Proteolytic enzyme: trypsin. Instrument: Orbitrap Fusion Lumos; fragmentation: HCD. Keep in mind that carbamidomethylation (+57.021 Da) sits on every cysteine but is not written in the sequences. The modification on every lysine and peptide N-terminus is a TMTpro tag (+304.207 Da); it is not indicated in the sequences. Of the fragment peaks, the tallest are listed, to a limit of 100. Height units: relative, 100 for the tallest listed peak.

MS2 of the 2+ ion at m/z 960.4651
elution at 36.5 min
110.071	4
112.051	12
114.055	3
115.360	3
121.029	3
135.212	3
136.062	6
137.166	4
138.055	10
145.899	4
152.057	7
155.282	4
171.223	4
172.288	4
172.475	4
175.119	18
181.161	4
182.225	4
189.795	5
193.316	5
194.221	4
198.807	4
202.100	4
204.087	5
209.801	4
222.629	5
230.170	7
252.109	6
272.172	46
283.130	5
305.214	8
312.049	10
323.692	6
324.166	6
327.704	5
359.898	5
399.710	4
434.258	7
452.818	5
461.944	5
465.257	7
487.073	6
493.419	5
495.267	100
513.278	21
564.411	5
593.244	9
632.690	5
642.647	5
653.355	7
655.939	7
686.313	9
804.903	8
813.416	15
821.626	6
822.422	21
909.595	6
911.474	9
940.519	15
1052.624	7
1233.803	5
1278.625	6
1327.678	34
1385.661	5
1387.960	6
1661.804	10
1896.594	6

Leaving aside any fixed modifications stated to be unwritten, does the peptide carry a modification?
Yes, the peptide is modified: phosphorylation on S9.

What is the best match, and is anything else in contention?
1) EAKDCDPGS[Phospho]PR [very high]

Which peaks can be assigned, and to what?
175.119: y1, 272.172: y2, 305.214: tag ion, 434.258: b1, 495.267: y5-H3PO4, 593.244: y5, 909.595: a3, 911.474: p-H3PO4 2+, 1052.624: b4, 1327.678: b6

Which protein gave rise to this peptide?
Vigilin (HDLBP, Q00341), residues 936 to 946.

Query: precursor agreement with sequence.
Error +2.7 ppm vs. calculated m/z 960.4625.